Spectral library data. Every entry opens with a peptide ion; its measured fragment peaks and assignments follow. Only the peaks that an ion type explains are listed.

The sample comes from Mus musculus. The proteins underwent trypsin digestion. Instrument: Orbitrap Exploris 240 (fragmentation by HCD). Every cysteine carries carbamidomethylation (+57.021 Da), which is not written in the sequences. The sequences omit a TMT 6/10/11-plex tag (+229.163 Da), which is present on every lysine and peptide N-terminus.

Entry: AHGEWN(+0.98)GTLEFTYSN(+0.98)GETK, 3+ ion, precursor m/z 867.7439
110.070 16 Imm-H
120.079 49 Imm-F
136.074 32 Imm-Y
159.089 27 Imm-W
187.141 11 internal TL-CO
215.135 9 internal TL
230.166 51 whole tag
243.130 10 internal LE
249.120 10 internal FT
273.208 7 a1+
301.203 13 b1+
376.270 44 y1+
405.702 15 b5++
410.267 7 a2+
438.259 27 b2+
463.215 20 b6++
477.316 55 y2+
491.725 28 b7++
495.280 22 b3+
533.243 79 b8-H2O++
533.744 82 b8-H2O++ isotope
542.250 40 b8++
542.750 41 b8++ isotope
589.784 9 b9-H2O++
596.326 20 a4+
598.791 9 b9++
606.357 18 y3+
624.320 100 b4+
645.366 7 y4-H2O+
663.309 7 b10++
663.378 81 y4+
778.401 42 y5+
782.404 17 a5+
810.397 34 b5+
847.422 12 y6-H2O+
865.432 68 y6+
925.423 29 b6+
982.440 18 b7+
1028.493 29 y7+
1065.478 9 b8-H2O+
1083.491 12 b8+
1129.540 18 y8+
1297.613 7 a10+
1325.615 11 b10+
1326.620 12 b10+ isotope
Est. probability: 99%